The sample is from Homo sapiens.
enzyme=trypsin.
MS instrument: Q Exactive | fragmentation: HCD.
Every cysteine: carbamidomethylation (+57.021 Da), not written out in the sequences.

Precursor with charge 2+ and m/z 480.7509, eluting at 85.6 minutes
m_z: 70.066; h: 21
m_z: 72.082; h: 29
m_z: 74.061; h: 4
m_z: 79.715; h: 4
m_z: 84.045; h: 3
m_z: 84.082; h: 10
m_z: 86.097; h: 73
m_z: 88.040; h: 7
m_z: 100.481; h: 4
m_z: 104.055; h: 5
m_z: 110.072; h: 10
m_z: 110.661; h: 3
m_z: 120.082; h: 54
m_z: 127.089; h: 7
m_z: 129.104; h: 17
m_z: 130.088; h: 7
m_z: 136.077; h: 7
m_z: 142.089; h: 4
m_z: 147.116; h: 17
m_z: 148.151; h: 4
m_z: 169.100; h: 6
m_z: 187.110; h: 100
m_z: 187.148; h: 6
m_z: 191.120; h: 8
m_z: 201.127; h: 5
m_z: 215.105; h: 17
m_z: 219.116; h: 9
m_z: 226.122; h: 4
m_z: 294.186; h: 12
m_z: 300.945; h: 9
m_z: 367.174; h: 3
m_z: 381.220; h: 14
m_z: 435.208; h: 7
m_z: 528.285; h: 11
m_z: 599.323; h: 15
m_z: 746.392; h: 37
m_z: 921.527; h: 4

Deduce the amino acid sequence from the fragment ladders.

The neutral mass of the precursor (m/z 480.7509, 2+) is 959.487 Da.

y series, reading in from the C-terminus, initial value water plus a proton (19.018):
y1 147.116: +128.098 = K
y2 294.186: +147.070 = F
y3 381.220: +87.034 = S
y4 528.285: +147.065 = F
y5 599.323: +71.038 = A
y6 746.392: +147.069 = F
From the final y ion to the full peptide (MH+): 214.10 = a gap that may be D + V (this step gives no order)

Putting the steps together: (214.10 Da)FAFSFK. This is not a full sequence.

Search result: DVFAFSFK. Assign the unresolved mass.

214.10: DV, 214.095 by calculation
Its calculated mass is 959.475 Da, and the precursor gives 959.487.

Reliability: firm, 99%
Annotation: 72.082 is V immonium | 84.082 is K-17 immonium | 88.040 is a1 | 120.082 is F immonium | 129.104 is y1-18 | 130.088 is y1-17 | 147.116 is y1 | 187.110 is a2 | 191.120 is internal-FA-28 | 215.105 is b2 | 219.116 is internal-FA | 294.186 is y2 | 381.220 is y3 | 528.285 is y4 | 599.323 is y5 | 746.392 is y6